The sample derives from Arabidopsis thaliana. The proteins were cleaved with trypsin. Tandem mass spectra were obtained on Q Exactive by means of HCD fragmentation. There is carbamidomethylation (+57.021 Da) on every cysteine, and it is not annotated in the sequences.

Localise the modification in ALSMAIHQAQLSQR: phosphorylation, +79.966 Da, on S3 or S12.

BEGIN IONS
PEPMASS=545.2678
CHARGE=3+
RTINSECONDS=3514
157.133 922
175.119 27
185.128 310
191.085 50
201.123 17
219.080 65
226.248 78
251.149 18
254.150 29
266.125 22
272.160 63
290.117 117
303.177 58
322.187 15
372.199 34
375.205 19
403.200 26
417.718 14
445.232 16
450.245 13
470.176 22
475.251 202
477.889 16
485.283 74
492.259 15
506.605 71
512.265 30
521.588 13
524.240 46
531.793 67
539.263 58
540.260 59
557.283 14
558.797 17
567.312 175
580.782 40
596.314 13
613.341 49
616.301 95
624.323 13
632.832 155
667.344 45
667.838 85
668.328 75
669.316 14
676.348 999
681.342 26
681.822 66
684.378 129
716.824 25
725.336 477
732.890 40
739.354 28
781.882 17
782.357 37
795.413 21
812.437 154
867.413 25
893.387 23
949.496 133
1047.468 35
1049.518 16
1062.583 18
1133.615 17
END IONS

It sits on S12: ALSMAIHQAQLS[Phospho]QR. Agreement with b3 at 272.160, y10^2 at 616.301 and y11^2 at 681.822 is found for S12 but not for S3.

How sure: very high, 99%
Identified fragments: 157.133 -> a2; 175.119 -> y1; 185.128 -> b2; 191.085 -> internal-SM-28; 201.123 -> internal-LS; 219.080 -> internal-SM; 251.149 -> internal-IH; 254.150 -> b3-18; 266.125 -> internal-HQ; 272.160 -> b3; 290.117 -> internal-SMA; 303.177 -> y2; 322.187 -> internal-AIH; 372.199 -> y3-98; 375.205 -> a4; 403.200 -> b4; 417.718 -> b8-18^2; 450.245 -> internal-AIHQ; 470.176 -> y3; 475.251 -> y8-98^2; 485.283 -> y4-98; 521.588 -> y13^3; 524.240 -> y8^2; 531.793 -> y9-98^2; 539.263 -> prec-18^3; 567.312 -> y10-98^2; 580.782 -> y9^2; 613.341 -> y5-98; 616.301 -> y10^2; 632.832 -> y11-98^2; 676.348 -> y12-98^2; 681.822 -> y11^2; 684.378 -> y6-98; 716.824 -> y12-17^2; 725.336 -> y12^2; 732.890 -> y13-98^2; 781.882 -> y13^2; 782.357 -> y6; 812.437 -> y7-98; 893.387 -> y7-17; 949.496 -> y8-98; 1047.468 -> y8; 1062.583 -> y9-98; 1133.615 -> y10-98